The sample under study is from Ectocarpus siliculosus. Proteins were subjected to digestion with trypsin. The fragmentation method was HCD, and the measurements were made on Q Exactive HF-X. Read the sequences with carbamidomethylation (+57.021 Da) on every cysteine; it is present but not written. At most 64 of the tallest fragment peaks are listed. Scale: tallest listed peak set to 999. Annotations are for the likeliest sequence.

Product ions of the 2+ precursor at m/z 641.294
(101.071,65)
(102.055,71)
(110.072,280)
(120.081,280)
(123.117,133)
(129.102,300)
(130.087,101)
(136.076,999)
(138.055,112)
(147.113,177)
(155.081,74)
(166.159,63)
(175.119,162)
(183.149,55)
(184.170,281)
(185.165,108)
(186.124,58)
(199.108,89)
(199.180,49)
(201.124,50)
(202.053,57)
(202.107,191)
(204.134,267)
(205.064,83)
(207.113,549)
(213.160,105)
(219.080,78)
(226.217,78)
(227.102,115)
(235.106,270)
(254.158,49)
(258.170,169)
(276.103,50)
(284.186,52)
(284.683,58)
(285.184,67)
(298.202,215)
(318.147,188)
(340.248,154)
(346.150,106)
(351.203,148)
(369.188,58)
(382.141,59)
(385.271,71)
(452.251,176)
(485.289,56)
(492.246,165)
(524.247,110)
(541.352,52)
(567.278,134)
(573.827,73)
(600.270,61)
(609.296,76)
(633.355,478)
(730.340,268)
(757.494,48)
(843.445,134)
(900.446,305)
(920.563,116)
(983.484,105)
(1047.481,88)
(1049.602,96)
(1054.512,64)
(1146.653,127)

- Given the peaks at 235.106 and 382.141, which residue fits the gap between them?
  The distance between the peaks is 147.035, which fits the residue mass of methionine (M) with oxidation, 147.035.

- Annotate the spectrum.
  147.113 (y1), 204.134 (y2), 351.203 (y3), 452.251 (y4), 567.278 (y5), 730.340 (y6), 900.446 (y8), 1047.481 (y9), 524.247 (y9(2+)), 235.106 (b2), 382.141 (b3), 129.102 (y1-H2O), 130.087 (y1-NH3), 186.124 (y2-H2O), 983.484 (y9-CH4SO), 492.246 (y9-CH4SO(2+)), 318.147 (b3-CH4SO), 207.113 (a2), 609.296 (precursor-CH4SO(2+)), 205.064 (int(M[Oxidation]G)), 219.080 (int(AM[Oxidation])), 276.103 (int(AM[Oxidation]G)), 120.081 (immonium F), 136.076 (immonium Y)

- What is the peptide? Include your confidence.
  1. YAM[Oxidation]GLYDTFGK	99%

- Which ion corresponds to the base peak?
  m/z 136.076 = immonium Y; the immonium ion of tyrosine.

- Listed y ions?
  y1, y2, y3, y4, y5, y6, y8 and y9.